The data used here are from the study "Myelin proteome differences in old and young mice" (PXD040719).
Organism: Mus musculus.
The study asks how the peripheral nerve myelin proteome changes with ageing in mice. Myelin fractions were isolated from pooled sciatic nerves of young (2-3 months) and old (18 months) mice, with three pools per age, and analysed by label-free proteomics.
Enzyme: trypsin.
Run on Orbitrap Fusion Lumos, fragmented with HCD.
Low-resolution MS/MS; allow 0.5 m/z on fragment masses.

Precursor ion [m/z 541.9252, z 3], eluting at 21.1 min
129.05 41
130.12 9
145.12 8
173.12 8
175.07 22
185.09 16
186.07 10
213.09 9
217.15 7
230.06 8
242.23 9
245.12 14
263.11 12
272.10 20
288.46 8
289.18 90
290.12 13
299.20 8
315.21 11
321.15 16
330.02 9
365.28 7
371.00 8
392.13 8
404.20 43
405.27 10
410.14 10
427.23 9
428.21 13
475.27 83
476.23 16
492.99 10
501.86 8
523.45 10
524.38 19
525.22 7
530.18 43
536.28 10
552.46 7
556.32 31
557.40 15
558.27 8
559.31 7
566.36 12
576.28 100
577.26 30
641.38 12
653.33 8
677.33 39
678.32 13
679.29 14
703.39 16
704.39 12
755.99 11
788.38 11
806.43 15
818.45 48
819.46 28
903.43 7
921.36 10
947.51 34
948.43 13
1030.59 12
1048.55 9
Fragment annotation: 145.12 y2 2+ | 175.07 y1 | 242.23 b2 | 289.18 y2 | 299.20 b3 | 404.20 y3 | 405.27 y3 M+1 | 427.23 b4 | 475.27 y4 | 476.23 y4 M+1 | 536.28 prec-H2O 3+ | 556.32 b5 | 557.40 b5 M+1 | 566.36 b10-H2O 2+ | 576.28 y5 | 577.26 y5 M+1 | 677.33 y6 | 678.32 y6 M+1 | 703.39 b6 | 788.38 y7-H2O | 806.43 y7 | 818.45 b7 | 819.46 b7 M+1 | 903.43 y8-H2O | 921.36 y8 | 947.51 b8 | 948.43 b8 M+1 | 1048.55 b9
Call: KLGQEFDETTADNR
Chance of being right: 99%
PTMs: none; Matched intensity: 62%; Backbone bonds with an ion: 12 of 13; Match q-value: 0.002; Protein's organism: Mus musculus; Neutral mass: 1622.754 Da; Specificity: one end was not made by the enzyme